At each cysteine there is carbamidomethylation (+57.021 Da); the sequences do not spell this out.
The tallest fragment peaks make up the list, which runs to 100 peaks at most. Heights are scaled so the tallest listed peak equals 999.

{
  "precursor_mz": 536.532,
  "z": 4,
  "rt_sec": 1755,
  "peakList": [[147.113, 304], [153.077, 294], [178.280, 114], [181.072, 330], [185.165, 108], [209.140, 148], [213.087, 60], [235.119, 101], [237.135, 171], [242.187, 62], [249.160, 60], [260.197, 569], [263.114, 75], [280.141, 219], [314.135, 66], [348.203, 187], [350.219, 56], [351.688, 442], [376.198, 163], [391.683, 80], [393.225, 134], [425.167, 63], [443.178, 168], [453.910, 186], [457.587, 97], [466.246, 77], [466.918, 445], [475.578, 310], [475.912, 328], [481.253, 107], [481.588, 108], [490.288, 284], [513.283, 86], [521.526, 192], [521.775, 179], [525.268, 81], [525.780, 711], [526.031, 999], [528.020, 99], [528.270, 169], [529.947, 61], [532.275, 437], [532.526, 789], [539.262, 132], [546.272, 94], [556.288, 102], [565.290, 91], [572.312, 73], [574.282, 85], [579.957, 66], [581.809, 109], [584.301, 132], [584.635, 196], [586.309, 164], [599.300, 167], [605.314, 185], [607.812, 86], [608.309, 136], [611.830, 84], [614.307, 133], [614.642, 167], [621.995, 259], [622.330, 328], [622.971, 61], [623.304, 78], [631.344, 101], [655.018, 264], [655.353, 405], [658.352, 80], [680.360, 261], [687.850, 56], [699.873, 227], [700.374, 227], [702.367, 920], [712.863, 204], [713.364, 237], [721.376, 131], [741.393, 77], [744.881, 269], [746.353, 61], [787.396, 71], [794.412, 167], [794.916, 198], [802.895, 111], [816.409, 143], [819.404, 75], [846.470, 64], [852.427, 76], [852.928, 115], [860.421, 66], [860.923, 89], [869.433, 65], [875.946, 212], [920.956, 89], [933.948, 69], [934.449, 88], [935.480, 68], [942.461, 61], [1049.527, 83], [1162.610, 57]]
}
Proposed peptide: [+43.0058]-HVLYVEHRHLNPDTELK
Assignment confidence: probable
Runners-up: none in contention
Elemental formula: C95H147N29O28; Theoretical neutral mass: 2142.0970 Da; Matched intensity: 56%; Cleavages seen: 14 of 16; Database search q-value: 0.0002; Precursor neutral mass: 2142.099 Da
Identified fragments: 147.113 (y1), 153.077 (a1), 181.072 (b1), 213.087 (int. PD), 237.135 (y4-NH3++), 242.187 (y2-H2O), 260.197 (y2), 280.141 (b2), 314.135 (int. PDT), 351.688 (y6++), 393.225 (b3), 443.178 (int. PDTE), 453.910 (y11+++), 481.253 (b11+++), 481.588 (b11+++ M+1), 490.288 (y4), 525.268 (y9-NH3++), 529.947 (y13+++), 532.275 (parent-NH3++++), 532.526 (parent-NH3++++ M+1), 556.288 (b4), 584.301 (y14+++), 584.635 (y14+++ M+1), 599.300 (b9-NH3++), 605.314 (y5), 607.812 (b9++), 611.830 (y10++), 621.995 (y15+++), 622.330 (y15+++ M+1), 655.018 (y16+++), 655.353 (b5), 680.360 (y11++), 702.367 (y6), 712.863 (b11-NH3++), 713.364 (b11-NH3++ M+1), 721.376 (b11++), 744.881 (y12++), 794.412 (y13++), 794.916 (y13++ M+1), 816.409 (y7), 869.433 (b14-NH3++), 875.946 (y14++), 933.948 (b15-NH3++), 934.449 (b15-NH3++ M+1), 942.461 (b15++), 1049.527 (y9-NH3)

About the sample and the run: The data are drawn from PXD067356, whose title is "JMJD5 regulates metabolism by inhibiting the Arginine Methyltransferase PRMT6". Species in the dataset: Homo sapiens and Mus musculus. Sample conditions: genotype: JMJD5 wild type. Proteolysis was carried out with trypsin. Instrument used: Orbitrap Fusion Lumos. Fragmentation used: HCD.